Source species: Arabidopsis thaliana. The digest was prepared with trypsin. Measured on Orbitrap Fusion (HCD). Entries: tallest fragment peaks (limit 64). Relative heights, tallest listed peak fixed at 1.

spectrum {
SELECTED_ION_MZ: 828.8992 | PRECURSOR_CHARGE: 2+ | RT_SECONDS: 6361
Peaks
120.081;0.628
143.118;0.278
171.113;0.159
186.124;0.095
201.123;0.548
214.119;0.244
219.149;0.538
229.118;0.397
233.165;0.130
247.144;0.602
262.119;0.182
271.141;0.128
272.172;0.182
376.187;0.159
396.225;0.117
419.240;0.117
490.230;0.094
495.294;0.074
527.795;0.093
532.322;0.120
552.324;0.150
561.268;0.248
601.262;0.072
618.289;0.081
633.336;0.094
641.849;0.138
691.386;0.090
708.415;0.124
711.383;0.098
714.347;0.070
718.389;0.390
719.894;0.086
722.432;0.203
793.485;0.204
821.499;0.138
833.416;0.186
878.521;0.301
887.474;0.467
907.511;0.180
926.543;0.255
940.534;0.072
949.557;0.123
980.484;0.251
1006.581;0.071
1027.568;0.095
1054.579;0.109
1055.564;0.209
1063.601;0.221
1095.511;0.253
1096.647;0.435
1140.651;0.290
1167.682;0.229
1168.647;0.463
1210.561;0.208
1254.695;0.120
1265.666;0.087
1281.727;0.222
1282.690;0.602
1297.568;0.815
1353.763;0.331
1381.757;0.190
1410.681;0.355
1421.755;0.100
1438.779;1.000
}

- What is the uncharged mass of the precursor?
  Using (m/z − 1.00728) × 2, the mass is 1655.784 Da.

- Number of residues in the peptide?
  14 amino acid residues.

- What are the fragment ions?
  272.172 y2 +PR; 419.240 y3 +F; 532.322 y4 +L; 718.389 y6 +GE; 833.416 y7 +D; 980.484 y8 +F; 1095.511 y9 +D; 1297.568 y11 +SD; 247.144 b2 +VF; 219.149 a2; 120.081 Imm-F

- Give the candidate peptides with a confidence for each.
  VFISDDFDGELFPR 0.99

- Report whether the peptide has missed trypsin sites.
  None.

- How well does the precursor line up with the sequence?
  Theoretical m/z 828.8988; mass error +0.4 ppm.

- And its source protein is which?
  Heat shock protein 90-5, chloroplastic (HSP90-5, Q9SIF2), residues 408 to 421; it is shared, with other genes numbering 6.